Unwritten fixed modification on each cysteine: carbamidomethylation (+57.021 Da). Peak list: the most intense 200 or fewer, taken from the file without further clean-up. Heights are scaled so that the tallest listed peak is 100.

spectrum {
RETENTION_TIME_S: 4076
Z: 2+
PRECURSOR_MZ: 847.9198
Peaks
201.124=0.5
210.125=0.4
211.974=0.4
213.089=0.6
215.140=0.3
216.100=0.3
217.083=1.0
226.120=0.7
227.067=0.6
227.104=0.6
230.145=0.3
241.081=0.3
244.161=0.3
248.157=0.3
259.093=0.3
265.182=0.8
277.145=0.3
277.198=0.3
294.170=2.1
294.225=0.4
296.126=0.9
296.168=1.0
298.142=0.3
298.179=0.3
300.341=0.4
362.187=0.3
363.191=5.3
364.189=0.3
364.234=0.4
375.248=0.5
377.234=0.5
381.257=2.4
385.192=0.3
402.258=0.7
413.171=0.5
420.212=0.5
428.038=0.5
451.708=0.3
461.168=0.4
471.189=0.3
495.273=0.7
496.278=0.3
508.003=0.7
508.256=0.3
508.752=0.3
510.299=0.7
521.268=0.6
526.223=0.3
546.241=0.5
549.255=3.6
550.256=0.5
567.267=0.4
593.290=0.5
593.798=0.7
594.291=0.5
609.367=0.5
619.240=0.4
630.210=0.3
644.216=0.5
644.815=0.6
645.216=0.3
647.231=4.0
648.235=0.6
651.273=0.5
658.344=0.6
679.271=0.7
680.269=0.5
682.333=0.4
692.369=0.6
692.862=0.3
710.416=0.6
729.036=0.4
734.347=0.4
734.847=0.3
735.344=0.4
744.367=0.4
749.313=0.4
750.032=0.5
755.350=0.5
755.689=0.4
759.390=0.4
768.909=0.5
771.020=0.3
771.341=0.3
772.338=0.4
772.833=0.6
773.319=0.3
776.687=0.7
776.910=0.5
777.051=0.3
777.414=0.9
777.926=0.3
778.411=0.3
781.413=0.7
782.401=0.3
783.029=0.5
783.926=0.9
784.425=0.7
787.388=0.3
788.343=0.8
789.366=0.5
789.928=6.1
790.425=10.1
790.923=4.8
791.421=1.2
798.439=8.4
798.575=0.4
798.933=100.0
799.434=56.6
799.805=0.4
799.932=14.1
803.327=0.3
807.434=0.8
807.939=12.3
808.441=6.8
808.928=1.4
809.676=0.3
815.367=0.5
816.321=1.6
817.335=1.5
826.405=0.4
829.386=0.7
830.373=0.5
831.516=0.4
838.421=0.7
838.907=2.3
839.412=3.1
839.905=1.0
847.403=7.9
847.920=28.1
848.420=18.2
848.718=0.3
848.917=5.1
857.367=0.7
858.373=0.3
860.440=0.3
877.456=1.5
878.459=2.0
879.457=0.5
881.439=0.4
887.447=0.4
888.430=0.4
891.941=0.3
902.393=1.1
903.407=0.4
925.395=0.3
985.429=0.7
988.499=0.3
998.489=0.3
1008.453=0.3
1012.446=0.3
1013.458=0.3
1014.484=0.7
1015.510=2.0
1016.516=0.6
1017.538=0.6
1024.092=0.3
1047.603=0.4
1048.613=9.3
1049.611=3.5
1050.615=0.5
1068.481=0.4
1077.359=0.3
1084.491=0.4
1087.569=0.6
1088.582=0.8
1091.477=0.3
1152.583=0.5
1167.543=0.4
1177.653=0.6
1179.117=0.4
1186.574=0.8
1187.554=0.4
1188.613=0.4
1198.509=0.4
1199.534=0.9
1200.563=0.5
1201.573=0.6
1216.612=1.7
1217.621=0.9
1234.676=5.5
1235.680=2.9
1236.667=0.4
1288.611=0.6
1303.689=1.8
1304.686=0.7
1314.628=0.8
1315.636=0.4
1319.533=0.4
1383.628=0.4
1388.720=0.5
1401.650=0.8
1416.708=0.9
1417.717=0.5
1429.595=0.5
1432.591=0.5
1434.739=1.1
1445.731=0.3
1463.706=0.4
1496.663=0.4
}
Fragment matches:
294.225  y2
381.257  y3
510.299  y4
609.367  y5
710.416  y6
1048.613  y9
1177.653  y10
1234.676  y11
294.170  b2
461.168  b3
647.231  b5
857.367  b7
985.429  b8
277.198  y2-NH3
364.234  y3-NH3
1303.689  y12-H3PO4
1434.739  y13-H3PO4
277.145  b2-NH3
363.191  b3-H3PO4
420.212  b4-H3PO4
549.255  b5-H3PO4
630.210  b5-NH3
759.390  b7-H3PO4
887.447  b8-H3PO4
988.499  b9-H3PO4
1087.569  b10-H3PO4
1167.543  b10-H2O
1216.612  b11-H3PO4
619.240  a5
798.933  parent-H3PO4++
839.412  parent-NH3++
847.920  parent++
201.124  internal TV
217.083  internal ES
227.104  internal EP
550.256  b5-H3PO4 isotope
648.235  b5 isotope
799.434  parent-H3PO4++ isotope
799.932  parent-H3PO4++ 2nd isotope
848.420  parent++ isotope
848.917  parent++ 2nd isotope
858.373  b7 isotope
1049.611  y9 isotope
1050.615  y9 2nd isotope
1217.621  b11-H3PO4 isotope
1235.680  y11 isotope
1304.686  y12-H3PO4 isotope
Leading candidate: R[+6.0201]MS[+79.9663]GEPIQTVESIR[+6.0201] (confidence 90%)
Chemical formula: C54[13C]12H116N21O26PS
Calculated monoisotopic mass: 1693.8261 Da
Matched intensity: 67%
Backbone bonds with an ion: 10 of 13
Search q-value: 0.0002
From protein: Regulation of nuclear pre-mRNA domain-containing protein 2 (RPRD2, Q5VT52)
Organism: Homo sapiens

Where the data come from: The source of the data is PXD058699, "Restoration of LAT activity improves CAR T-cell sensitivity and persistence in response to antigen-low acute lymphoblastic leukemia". The sample material stems from Homo sapiens. Experimental condition: strain: Jurkat (CD22BBz CAR clone) co-incubated with NALM6; material: cells; time: 15 min co-incubation; extract: phosphopeptides (TiO2 and Fe-NTA enrichment); fraction: high pH fraction 6. Protease for the digest: trypsin. Fragmentation: HCD; instrument: Q Exactive HF-X.